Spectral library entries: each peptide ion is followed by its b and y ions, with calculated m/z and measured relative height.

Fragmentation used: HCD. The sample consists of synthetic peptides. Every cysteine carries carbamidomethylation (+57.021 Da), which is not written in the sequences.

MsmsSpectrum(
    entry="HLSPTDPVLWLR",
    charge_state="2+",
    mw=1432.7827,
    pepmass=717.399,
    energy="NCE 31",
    peak_list=[(175.119, 180, "y1"), (251.150, 999, "b2"), (288.203, 60, "y2"), (338.182, 160, "b3"), (548.811, 80, "y9^2"), (651.310, 130, "b6"), (783.488, 979, "y6"), (847.431, 40, "b8"), (898.515, 80, "y7"), (999.562, 60, "y8"), (1096.615, 699, "y9"), (1146.594, 40, "b10"), (1183.647, 609, "y10"), (1296.731, 150, "y11")]
)

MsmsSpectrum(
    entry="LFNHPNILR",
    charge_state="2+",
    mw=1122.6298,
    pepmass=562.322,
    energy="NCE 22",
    peak_list=[(175.119, 140, "y1"), (261.160, 130, "b2"), (288.203, 30, "y2"), (375.224, 210, "y6^2"), (401.287, 10, "y3"), (432.246, 699, "y7^2"), (505.780, 270, "y8^2"), (512.262, 420, "b4"), (515.330, 30, "y4"), (612.383, 999, "y5"), (723.357, 10, "b6"), (749.442, 210, "y6"), (836.441, 40, "b7"), (863.485, 190, "y7"), (949.525, 90, "b8")]
)

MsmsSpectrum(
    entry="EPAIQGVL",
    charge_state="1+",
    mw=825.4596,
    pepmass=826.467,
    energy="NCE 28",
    peak_list=[(298.140, 253, "b3"), (411.224, 408, "b4"), (416.250, 450, "y4"), (539.282, 492, "b5"), (596.304, 366, "b6"), (695.372, 999, "b7")]
)

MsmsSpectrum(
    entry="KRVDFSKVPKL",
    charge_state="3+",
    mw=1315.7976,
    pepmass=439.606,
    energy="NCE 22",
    peak_list=[(132.102, 453, "y1"), (250.153, 186, "b4^2"), (260.197, 58, "y2"), (292.710, 70, "y5^2"), (323.687, 70, "b5^2"), (336.226, 93, "y6^2"), (357.250, 314, "y3"), (367.203, 58, "b6^2"), (409.760, 627, "y7^2"), (431.251, 500, "b7^2"), (456.318, 232, "y4"), (480.785, 407, "b8^2"), (499.299, 511, "b4"), (516.808, 35, "y9^2"), (529.311, 163, "b9^2"), (584.413, 93, "y5"), (593.359, 999, "b10^2"), (594.859, 70, "y10^2"), (646.367, 70, "b5"), (671.445, 81, "y6"), (733.399, 105, "b6"), (818.513, 70, "y7"), (861.494, 35, "b7"), (960.562, 232, "b8")]
)

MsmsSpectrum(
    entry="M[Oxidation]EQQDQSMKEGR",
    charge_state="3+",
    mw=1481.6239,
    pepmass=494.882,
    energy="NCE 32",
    peak_list=[(175.119, 214, "y1"), (232.140, 999, "y2"), (245.143, 128, "y4^2"), (277.085, 314, "b2"), (354.179, 442, "y6^2"), (361.183, 842, "y3"), (405.144, 143, "b3"), (418.208, 657, "y7^2"), (475.722, 599, "y8^2"), (489.278, 542, "y4"), (539.751, 628, "y9^2"), (603.780, 271, "y10^2"), (620.318, 528, "y5"), (668.302, 271, "y11^2"), (707.350, 614, "y6"), (835.409, 228, "y7"), (950.436, 400, "y8"), (1078.495, 143, "y9")]
)